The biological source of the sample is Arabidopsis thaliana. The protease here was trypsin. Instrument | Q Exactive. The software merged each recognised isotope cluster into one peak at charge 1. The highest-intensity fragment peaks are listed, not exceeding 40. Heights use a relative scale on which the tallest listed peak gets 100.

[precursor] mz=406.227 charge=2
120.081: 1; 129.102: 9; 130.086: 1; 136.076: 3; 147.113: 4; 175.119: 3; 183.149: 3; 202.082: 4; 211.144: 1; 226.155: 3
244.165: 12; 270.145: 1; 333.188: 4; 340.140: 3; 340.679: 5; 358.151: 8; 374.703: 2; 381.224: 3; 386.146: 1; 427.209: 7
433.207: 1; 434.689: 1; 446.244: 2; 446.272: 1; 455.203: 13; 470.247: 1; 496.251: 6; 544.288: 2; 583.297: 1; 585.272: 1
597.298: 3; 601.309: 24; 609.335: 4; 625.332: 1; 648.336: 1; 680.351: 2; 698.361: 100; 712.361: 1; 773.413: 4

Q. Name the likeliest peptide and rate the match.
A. LPGYHPK (99%)

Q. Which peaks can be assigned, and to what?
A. 129.102 (y1-H2O), 130.086 (y1-NH3), 136.076 (immonium Y), 147.113 (y1), 183.149 (a2), 211.144 (b2), 226.155 (y2-H2O), 244.165 (y2), 358.151 (internal-GYH), 381.224 (y3), 455.203 (internal-PGYH), 544.288 (y4), 601.309 (y5), 698.361 (y6)

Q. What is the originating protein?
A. Dehydrin ERD14 (ERD14, P42763), residues 168 to 174.